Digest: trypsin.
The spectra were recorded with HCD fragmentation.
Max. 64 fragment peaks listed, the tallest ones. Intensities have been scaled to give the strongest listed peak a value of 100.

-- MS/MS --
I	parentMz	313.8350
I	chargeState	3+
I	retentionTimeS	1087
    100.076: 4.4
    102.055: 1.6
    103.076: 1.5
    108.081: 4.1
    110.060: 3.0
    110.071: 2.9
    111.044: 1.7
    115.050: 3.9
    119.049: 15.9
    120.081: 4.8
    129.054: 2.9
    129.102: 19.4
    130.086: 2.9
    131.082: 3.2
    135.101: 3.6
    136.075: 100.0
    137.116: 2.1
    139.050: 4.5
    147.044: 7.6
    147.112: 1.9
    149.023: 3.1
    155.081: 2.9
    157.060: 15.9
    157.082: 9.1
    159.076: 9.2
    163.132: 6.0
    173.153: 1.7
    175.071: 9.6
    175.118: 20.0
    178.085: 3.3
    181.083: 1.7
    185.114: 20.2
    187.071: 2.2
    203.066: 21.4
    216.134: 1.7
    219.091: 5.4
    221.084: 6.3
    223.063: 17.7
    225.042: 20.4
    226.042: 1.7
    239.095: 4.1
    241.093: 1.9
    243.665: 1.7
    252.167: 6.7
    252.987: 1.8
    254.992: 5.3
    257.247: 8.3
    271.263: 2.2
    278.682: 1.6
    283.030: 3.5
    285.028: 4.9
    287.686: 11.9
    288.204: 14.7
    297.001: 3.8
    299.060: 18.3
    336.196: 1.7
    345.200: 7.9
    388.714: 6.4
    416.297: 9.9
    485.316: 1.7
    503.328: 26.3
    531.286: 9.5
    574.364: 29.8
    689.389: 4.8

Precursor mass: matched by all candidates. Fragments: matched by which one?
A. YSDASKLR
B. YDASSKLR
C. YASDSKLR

YSDASKLR, option A.

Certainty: 0.99
Peak labels: 131.08 internal-AS-CO | 136.08 immonium Y | 159.08 internal-AS | 175.07 internal-SD-CO | 175.12 y1 | 187.07 internal-DA | 203.07 internal-SD | 216.13 internal-SK | 252.17 y4^2 | 278.68 y5-H2O^2 | 287.69 y5^2 | 288.20 y2 | 336.20 y6-H2O^2 | 345.20 y6^2 | 388.71 y7^2 | 416.30 y3 | 485.32 y4-H2O | 503.33 y4 | 574.36 y5 | 689.39 y6